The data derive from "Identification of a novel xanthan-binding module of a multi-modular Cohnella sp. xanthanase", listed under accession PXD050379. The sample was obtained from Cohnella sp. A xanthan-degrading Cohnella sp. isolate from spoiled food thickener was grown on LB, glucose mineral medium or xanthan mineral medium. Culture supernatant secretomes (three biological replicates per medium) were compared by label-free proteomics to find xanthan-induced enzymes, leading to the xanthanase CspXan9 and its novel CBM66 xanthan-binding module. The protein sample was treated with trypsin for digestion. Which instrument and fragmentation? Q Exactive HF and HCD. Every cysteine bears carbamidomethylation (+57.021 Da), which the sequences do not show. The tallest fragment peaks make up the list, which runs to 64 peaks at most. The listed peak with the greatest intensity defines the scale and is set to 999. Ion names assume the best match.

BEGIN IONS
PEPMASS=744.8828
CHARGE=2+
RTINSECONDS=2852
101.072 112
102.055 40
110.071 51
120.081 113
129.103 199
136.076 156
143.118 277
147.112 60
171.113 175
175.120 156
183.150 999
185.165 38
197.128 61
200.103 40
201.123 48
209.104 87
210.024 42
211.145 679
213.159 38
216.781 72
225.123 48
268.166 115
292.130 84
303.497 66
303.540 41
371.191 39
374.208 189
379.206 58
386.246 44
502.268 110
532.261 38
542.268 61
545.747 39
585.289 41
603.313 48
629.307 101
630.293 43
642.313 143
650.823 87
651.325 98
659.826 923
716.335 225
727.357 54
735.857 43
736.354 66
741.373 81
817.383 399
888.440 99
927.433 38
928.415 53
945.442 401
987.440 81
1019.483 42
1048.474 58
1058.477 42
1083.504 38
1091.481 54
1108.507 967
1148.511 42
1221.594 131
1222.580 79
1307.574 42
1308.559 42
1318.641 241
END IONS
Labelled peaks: 175.120 is y1 +R, 379.206 is y3 +GF, 542.268 is y4 +Y, 629.307 is y5 +S, 716.335 is y6 +S, 817.383 is y7 +T, 945.442 is y8 +Q, 1108.507 is y9 +Y, 1221.594 is y10 +I, 1318.641 is y11 +P, 659.826 is y11(2+), 171.113 is b2 +AV, 268.166 is b3 +P, 927.433 is y8-18, 928.415 is y8-17, 1091.481 is y9-17, 545.747 is y9-18(2+), 650.823 is y11-18(2+), 143.118 is a2, 736.354 is parent-17(2+), 183.150 is internal PI-28, 197.128 is internal VP, 211.145 is internal PI, 292.130 is internal YQ, 374.208 is internal PIY, 502.268 is internal PIYQ, 603.313 is internal PIYQT, 101.072 is Q immonium, 120.081 is F immonium, 136.076 is Y immonium, 651.325 is y11-18(2+) 13C
Proposed sequence: AVPIYQTSSYGFR (99%)
Molecular formula: C69H101N17O20
Matched intensity: 79%
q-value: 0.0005
Protein: Homocysteine synthase (KB449_21880, A0ABT6TLA0)
Location: 27-39
Observed mass: 1487.751 Da
Order not shown by the fragments: A1-V2, G11-F12